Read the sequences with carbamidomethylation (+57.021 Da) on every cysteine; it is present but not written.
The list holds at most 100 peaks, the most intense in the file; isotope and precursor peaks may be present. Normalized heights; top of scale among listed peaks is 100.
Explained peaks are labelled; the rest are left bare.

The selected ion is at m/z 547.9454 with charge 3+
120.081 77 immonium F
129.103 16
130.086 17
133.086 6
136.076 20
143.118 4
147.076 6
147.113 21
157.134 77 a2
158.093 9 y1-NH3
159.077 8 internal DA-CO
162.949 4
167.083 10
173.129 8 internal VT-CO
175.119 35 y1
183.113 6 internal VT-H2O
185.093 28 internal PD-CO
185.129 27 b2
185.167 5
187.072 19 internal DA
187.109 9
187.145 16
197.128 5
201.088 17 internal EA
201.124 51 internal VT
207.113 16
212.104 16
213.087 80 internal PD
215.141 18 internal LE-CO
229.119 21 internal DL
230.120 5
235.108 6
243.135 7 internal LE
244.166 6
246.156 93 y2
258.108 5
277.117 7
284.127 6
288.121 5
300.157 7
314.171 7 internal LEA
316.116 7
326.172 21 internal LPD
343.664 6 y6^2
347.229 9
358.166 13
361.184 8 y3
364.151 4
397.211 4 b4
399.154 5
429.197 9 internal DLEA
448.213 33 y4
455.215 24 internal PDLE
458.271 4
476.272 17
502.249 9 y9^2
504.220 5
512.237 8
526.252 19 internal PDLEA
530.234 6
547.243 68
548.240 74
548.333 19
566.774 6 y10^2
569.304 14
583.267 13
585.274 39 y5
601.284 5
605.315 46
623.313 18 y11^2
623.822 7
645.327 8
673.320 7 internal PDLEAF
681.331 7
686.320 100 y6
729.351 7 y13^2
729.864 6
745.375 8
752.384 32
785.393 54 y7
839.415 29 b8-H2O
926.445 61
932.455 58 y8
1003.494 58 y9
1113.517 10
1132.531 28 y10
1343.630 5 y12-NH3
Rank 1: ALPDLEAFVTHSDAR
Probability correct: 0.99
Calculated mass: 1640.8158 Da | Intensity explained: 63% | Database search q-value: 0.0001 | Source protein: Deoxycytidylate deaminase (BJF96_g7045, A0A444S209) | Residues: 144-158 | Organism: Verticillium dahliae | Order taken from the database: A1-L2, P3-D4

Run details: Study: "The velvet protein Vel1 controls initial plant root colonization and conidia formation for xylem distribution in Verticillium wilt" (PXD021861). The biological source of the sample is Verticillium dahliae JR2. Experimental condition: strain: JR2; material: mycelium; medium: potato dextrose medium; time: 72 h growth; extract: GFP-Trap affinity pull-down. The protein sample was treated with trypsin for digestion. Acquisition was done on Q Exactive HF. Where isotope peaks gave a fragment's charge, it was converted to its singly charged m/z.